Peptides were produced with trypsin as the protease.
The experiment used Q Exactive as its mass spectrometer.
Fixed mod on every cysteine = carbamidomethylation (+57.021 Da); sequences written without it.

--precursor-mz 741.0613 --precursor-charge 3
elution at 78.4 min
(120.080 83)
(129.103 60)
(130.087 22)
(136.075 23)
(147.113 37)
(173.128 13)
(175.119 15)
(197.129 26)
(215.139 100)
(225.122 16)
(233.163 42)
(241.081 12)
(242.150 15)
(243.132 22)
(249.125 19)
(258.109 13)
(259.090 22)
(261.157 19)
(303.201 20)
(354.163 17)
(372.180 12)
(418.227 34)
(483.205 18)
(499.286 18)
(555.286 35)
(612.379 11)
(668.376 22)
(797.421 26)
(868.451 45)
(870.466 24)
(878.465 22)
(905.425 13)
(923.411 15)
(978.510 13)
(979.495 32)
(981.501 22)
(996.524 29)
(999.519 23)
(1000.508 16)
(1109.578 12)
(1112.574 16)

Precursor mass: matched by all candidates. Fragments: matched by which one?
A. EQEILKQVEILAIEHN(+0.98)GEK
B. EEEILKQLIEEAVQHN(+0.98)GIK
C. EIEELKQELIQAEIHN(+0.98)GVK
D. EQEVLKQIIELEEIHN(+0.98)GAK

C
Per candidate, the matched b and y ions number 2 for A, 5 for B, 14 for C and 2 for D.

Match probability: 0.98
Ion assignments: 129.103 (y1-H2O), 130.087 (y1-NH3), 147.113 (y1), 215.139 (a2), 225.122 (b2-H2O), 241.081 (int(EE-H2O)), 242.150 (int(IQ)), 243.132 (b2), 258.109 (int(QE)), 259.090 (int(EE)), 303.201 (y3), 354.163 (b3-H2O), 372.180 (b3), 418.227 (y4), 483.205 (b4-H2O), 499.286 (int(ELKQ)), 555.286 (y5), 668.376 (y6), 797.421 (y7), 868.451 (y8), 870.466 (b7), 978.510 (y9-H2O), 979.495 (y9-NH3), 981.501 (b8-H2O), 996.524 (y9), 999.519 (b8), 1109.578 (y10), 1112.574 (b9)